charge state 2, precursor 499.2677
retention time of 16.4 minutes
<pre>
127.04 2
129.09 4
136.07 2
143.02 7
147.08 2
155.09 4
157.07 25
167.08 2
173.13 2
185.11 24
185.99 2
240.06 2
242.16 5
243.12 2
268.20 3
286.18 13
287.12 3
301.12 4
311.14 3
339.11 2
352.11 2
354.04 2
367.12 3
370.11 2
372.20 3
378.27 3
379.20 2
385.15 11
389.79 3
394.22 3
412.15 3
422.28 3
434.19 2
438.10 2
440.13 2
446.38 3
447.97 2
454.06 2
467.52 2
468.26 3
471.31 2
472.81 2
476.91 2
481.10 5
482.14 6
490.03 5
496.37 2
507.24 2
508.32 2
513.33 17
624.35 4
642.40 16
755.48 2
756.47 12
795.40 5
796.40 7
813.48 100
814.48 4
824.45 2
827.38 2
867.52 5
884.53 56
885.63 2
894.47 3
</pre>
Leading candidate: LAGNEQVTR(+10.01)
Confidence: high
Modifications: a heavy SILAC label on R9 | Formula: C34[13C]6H70N10[15N]4O15 | Calculated mass: 996.5228 Da | Precursor mass error: -1.9 ppm | Explained intensity: 70% | Organism: Homo sapiens | Order taken from the database: T8-R9
Assignments:
a2: 157.07
y1 or b2: 185.11
b3: 242.16
y2-H2O: 268.20
y2: 286.18
b4-NH3: 339.11
y3: 385.15
b5-NH3: 468.26
y4-NH3: 496.37
y4: 513.33
y5-H2O: 624.35
y5: 642.40
y6: 756.47
y7: 813.48
y7 isotope: 814.48
y8-NH3: 867.52
y8: 884.53
y8 isotope: 885.63

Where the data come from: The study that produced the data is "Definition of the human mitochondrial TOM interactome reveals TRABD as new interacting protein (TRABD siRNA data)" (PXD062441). Sample from Homo sapiens. Conditions of this sample: strain: HEK293 Flp-In T-REx; material: whole cell lysate; medium: SILAC DMEM high glucose with 10% dialyzed FBS; time: 72 h after siRNA transfection; silac mix: TRABD siRNA versus non-targeting siRNA. Peptides were generated by digestion with trypsin. Setup: Orbitrap Ascend, HCD. The fragment scans are low resolution (about ±0.5 m/z).